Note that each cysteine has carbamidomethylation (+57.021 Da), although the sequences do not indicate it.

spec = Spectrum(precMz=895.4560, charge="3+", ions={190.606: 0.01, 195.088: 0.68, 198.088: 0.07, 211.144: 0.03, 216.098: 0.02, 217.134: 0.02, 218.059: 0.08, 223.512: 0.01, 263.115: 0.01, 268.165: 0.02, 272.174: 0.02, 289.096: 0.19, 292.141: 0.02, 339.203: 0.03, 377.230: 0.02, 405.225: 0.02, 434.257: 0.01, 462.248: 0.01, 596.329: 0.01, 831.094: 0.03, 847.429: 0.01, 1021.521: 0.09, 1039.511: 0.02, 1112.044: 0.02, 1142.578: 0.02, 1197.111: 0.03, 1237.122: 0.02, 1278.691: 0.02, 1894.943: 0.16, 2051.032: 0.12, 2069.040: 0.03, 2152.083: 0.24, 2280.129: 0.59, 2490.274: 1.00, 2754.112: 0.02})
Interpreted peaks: 195.088 -> b2, 211.144 -> PI internal, 268.165 -> PIG internal, 292.141 -> b3, 339.203 -> PIGA internal, 377.230 -> a4, 405.225 -> b4, 462.248 -> b5, 1021.521 -> y9, 1197.111 -> y23^2+, 1237.122 -> y24-17^2+, 1894.943 -> y17, 2051.032 -> y19, 2152.083 -> y20, 2280.129 -> y22, 2490.274 -> y24
Candidate: GHPIGATGVGQVVEVFDQFTGRAGER
Match probability: 0.90
Other contenders: -
Molecular formula: C117H182N36O37
Calculated monoisotopic mass: 2683.3467 Da
Error: -0.2 ppm
Share of listed intensity explained: 83%
Bonds covered: 8 of 25
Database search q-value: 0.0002
Protein's organism: Nitrososphaera viennensis
Precursor neutral mass: 2683.346 Da

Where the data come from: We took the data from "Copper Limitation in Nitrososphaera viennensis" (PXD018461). Material from Nitrososphaera viennensis EN76 was analysed. Recorded for this sample: strain: EN76; material: cells; treatment: copper limitation (TETA chelator); time: 13 days; extract: TRIzol protein extract. The digesting enzyme was trypsin. Data acquired on Q Exactive Plus. Fragment peaks have been charge-reduced to 1+ wherever their charge could be determined.